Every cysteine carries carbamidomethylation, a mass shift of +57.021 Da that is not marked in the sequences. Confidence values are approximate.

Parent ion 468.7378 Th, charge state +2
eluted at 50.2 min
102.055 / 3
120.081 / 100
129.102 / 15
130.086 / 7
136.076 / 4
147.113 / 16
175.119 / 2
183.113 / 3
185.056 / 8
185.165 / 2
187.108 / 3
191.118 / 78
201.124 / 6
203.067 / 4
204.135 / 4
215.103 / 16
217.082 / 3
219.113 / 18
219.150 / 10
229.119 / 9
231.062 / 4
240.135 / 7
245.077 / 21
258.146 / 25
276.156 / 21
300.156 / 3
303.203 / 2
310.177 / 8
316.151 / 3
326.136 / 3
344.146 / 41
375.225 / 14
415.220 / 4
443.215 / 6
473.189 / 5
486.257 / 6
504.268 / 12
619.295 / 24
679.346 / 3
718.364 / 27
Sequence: AFVDEVEK
Chance of being right: 99%
Modified residues: none
Theoretical neutral mass: 935.4600 Da
Residues the ladder does not order: A1-F2
Marked peaks: 102.055 E immonium | 120.081 F immonium | 129.102 y1-H2O | 130.086 y1-NH3 | 147.113 y1 | 187.108 internal-VD-CO | 191.118 a2 | 201.124 internal-EV-CO | 215.103 internal-VD | 217.082 internal-DE-CO | 219.113 b2 | 229.119 internal-EV | 245.077 internal-DE | 258.146 y2-H2O | 276.156 y2 | 326.136 internal-VDE-H2O | 344.146 internal-VDE | 375.225 y3 | 443.215 internal-VDEV | 473.189 internal-DEVE | 486.257 y4-H2O | 504.268 y4 | 619.295 y5 | 718.364 y6

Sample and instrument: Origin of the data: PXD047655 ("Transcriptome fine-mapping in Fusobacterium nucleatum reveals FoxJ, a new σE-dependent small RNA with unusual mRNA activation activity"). The analysed material came from Fusobacterium nucleatum subsp. nucleatum ATCC 23726. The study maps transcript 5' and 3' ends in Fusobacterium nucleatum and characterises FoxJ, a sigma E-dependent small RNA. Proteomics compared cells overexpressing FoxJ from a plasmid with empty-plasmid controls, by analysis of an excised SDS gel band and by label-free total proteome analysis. Experimental condition: strain: ATCC 23726; material: cells; genome: NZ_CP028109.1. The digesting enzyme was trypsin. Instrument used: Orbitrap Fusion. Fragmentation used: HCD.